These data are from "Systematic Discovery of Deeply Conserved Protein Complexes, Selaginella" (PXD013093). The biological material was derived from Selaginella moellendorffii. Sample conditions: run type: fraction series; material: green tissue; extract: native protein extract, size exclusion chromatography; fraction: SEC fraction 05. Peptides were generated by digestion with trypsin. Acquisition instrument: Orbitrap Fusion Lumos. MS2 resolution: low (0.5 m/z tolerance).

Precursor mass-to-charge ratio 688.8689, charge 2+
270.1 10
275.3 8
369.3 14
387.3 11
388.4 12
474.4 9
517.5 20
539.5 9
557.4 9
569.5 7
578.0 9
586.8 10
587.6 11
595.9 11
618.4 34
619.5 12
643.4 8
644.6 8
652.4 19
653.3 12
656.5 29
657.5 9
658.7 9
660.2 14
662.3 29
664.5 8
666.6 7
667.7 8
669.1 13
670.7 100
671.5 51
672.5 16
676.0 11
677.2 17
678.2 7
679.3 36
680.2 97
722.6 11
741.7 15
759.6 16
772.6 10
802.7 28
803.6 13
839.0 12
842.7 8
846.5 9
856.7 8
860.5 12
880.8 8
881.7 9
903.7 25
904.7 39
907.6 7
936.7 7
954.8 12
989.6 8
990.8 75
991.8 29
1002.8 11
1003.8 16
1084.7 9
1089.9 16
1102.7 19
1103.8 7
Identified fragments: 680.2 = prec-18^2 | 990.8 = y10 | 618.4 = y6 | 991.8 = y10 iso1 | 802.7 = y8 | 903.7 = y9 | 517.5 = y5 | 1102.7 = b11 | 759.6 = b8 | 1089.9 = y11 | 369.3 = b4-18 | 803.6 = y8 iso1 | 388.4 = y4 | 860.5 = b9 | 619.5 = y6 iso1 | 387.3 = b4 | 557.4 = b6-18 | 1084.7 = b11-18 | 474.4 = b5 | 275.3 = y3 | 842.7 = b9-18 | 989.6 = b10 | 1103.8 = b11 iso1
Candidate: DATVSTLATEIGAK
Certainty: almost certain
Mods: none; Formula: C58H101N15O23; Monoisotopic mass: 1375.7195 Da; Precursor error: +2.7 ppm; Intensity explained: 43%; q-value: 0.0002; Source protein: MPN domain-containing protein (SELMODRAFT_174670, D8RVI1); Taxon: Selaginella moellendorffii; Precursor neutral mass: 1375.723 Da; Order not shown by the fragments: D1-T3, L7-A8, G12-K14